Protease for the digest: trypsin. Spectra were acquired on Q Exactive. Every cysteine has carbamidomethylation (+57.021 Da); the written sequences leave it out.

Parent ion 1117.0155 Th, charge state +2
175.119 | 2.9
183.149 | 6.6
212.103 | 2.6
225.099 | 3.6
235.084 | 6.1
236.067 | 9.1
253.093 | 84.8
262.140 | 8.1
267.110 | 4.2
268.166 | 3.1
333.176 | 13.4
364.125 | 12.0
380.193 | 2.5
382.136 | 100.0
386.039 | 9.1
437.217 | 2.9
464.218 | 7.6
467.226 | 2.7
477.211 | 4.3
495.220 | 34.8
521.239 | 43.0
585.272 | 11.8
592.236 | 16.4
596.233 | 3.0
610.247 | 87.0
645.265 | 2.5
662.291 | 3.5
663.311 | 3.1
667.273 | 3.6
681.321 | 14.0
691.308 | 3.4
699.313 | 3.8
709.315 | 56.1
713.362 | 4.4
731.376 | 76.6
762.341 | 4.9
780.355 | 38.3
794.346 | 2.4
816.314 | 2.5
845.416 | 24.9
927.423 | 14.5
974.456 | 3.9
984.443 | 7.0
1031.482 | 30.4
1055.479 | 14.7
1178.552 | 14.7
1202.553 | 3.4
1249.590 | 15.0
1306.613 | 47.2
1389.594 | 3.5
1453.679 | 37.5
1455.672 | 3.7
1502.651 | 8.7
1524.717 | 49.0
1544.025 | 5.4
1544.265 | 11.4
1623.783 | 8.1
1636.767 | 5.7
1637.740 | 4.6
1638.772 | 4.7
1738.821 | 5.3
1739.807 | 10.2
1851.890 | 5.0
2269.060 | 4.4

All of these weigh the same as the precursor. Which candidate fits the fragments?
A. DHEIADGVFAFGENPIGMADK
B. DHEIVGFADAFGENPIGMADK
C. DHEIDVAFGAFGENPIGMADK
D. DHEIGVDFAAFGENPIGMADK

C: DHEIDVAFGAFGENPIGMADK.

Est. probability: 99%
Identified fragments: 382.136: b3; 610.247: b5; 253.093: b2; 731.376: y7; 709.315: b6; 1524.717: y15; 1306.613: y13; 521.239: y5; 780.355: b7; 1453.679: y14; 495.220: b4; 1031.482: y10; 845.416: y8; 592.236: b5-18; 1249.590: y12; 1178.552: y11; 1055.479: b10; 927.423: b8; 681.321: a6; 333.176: y3; 364.125: b3-18; 585.272: internal PIGMAD; 1502.651: b14; 262.140: y2; 1623.783: y16; 464.218: y4; 984.443: b9; 235.084: b2-18; 1738.821: y17; 1851.890: y18; 762.341: b7-18; 713.362: y7-18; 477.211: b4-18; 267.110: internal HE; 974.456: y9; 225.099: a2; 691.308: b6-18; 1202.553: b11; 268.166: internal PIG; 467.226: a4; 212.103: internal NP; 380.193: internal HEI